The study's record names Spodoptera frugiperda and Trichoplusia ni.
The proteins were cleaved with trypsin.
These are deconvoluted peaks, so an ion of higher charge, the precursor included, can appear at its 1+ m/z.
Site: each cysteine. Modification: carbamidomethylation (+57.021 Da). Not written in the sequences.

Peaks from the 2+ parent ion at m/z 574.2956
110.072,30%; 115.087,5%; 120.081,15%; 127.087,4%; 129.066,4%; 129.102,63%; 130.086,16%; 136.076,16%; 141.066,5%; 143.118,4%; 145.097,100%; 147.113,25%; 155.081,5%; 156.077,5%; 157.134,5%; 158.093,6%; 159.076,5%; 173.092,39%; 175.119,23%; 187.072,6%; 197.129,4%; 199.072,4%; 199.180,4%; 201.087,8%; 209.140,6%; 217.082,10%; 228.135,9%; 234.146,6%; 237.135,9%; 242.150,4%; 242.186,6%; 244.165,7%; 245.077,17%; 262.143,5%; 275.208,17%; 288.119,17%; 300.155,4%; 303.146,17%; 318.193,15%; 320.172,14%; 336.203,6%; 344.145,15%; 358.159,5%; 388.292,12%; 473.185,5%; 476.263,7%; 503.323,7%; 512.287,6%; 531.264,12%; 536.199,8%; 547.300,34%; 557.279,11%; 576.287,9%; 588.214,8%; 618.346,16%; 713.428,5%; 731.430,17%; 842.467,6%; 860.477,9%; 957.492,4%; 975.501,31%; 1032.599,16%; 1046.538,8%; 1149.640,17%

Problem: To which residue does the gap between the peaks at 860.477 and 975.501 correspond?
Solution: A residue mass of 115.027, that of aspartate (D), matches the observed gap of 115.024.

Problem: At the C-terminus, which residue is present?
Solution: K, that is, lysine.

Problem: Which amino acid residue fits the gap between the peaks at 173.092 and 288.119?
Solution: The two peaks differ by 115.027; this matches aspartate (D), residue mass 115.027.

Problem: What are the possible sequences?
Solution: TADEIDDLKK
P(correct): 99%

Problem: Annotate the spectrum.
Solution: y1-H2O at 129.102, y1-NH3 at 130.086, a2 at 145.097, y1 at 147.113, b2-H2O at 155.081, b2 at 173.092, y2 at 275.208, b3 at 288.119, int IDD at 344.145, int DEI at 358.159, y3 at 388.292, int DEID at 473.185, y4 at 503.323, y5 at 618.346, y6 at 731.430, y7-H2O at 842.467, y7 at 860.477, y8-H2O at 957.492, y8 at 975.501, y9 at 1046.538

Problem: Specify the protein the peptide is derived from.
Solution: Thyroid receptor-interacting protein 11-like isoform X1 (LOC118276679, A0A9R0F092, Spodoptera frugiperda), residues 568 to 577; number of other genes with the same peptide: 1.